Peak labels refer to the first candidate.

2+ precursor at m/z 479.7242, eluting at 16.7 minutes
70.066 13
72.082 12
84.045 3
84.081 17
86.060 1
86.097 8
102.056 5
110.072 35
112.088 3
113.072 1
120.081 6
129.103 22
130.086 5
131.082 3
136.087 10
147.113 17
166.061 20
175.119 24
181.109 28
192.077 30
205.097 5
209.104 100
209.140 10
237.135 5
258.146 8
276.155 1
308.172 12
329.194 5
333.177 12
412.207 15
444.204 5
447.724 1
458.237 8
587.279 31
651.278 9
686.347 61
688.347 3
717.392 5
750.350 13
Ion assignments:
175.119,y1
651.278,y5
750.350,y6
444.204,y7++
209.104,b2
308.172,b3
329.194,y3-CH4SO
458.237,y4-CH4SO
587.279,y5-CH4SO
686.347,y6-CH4SO
412.207,y7-CH4SO++
181.109,a2
447.724,precursor-CH4SO++
209.140,internal HV-CO
237.135,internal HV
72.082,immonium V
84.045,immonium E-H2O
102.056,immonium E
110.072,immonium H
112.088,immonium R-NH3
Sequence: AHVEEAM(+15.99)R
Estimated confidence: 0.95
PTMs: oxidation on M7; Molecular formula: C38H63N13O14S; Calculated monoisotopic mass: 957.4338 Da; Mass error: +0.0 ppm; Cleavages seen: 4 of 7; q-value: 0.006; Residues whose order the peaks leave open: E4-M7

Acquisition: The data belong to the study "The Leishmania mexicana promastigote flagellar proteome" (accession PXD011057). organism=Leishmania mexicana MHOM/GT/2001/U1103. Sample details: run type: fraction series; time: promastigote stage; material: deflagellated cell bodies; extract: detergent-soluble (1% octylglucoside supernatant); fraction: gel slice 3. Proteolysis was carried out with trypsin. Acquisition instrument: Q Exactive.